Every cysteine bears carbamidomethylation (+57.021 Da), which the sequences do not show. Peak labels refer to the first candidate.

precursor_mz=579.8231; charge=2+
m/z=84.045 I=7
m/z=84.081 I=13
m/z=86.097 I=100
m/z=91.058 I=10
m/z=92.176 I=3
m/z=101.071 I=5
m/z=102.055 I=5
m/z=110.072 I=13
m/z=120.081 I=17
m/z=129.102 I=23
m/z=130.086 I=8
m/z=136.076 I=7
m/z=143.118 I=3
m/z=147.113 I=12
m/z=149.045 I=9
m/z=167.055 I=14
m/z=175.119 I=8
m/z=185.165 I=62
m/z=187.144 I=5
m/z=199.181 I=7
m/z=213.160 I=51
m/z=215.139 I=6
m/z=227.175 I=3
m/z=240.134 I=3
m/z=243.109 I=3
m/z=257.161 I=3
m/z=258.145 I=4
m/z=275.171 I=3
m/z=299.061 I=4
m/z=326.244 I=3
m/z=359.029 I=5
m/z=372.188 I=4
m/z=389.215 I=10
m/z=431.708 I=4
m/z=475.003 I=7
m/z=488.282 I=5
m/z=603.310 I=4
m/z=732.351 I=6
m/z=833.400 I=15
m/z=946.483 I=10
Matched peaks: 147.113 [y1 +K], 275.171 [y2 +Q], 389.215 [y3 +N], 488.282 [y4 +V], 603.310 [y5 +D], 732.351 [y6 +E], 833.400 [y7 +T], 946.483 [y8 +I], 213.160 [b2 +VL], 326.244 [b3 +I], 129.102 [y1-18], 130.086 [y1-17], 257.161 [y2-18], 258.145 [y2-17], 372.188 [y3-17], 185.165 [a2], 187.144 [int(IT-28)], 199.181 [int(LI-28)], 215.139 [int(IT)], 227.175 [int(LI)], 243.109 [int(NQ)], 84.045 [immonium E-18], 84.081 [immonium K-17], 86.097 [immonium L/I], 101.071 [immonium Q], 102.055 [immonium E]
Peptide: VLITEDVNQK (99%)
PTMs: none
Monoisotopic mass: 1157.6292 Da
Precursor mass error: +2.1 ppm
Matched intensity: 78%
Bonds covered: 8 of 9
From protein: Exported protein (VSAL_II0512, B6ERD3)
Protein's organism: Aliivibrio salmonicida
Order not shown by the fragments: V1-L2

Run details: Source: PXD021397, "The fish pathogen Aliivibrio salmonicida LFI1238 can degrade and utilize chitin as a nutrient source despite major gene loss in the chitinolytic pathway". The material is from Aliivibrio salmonicida LFI1238. Sample conditions: strain: LFI1238; medium: minimal medium with 1% beta-chitin as sole carbon source; time: mid-exponential phase. For digestion, trypsin was used. Mass spectrometer Q Exactive, fragmentation HCD.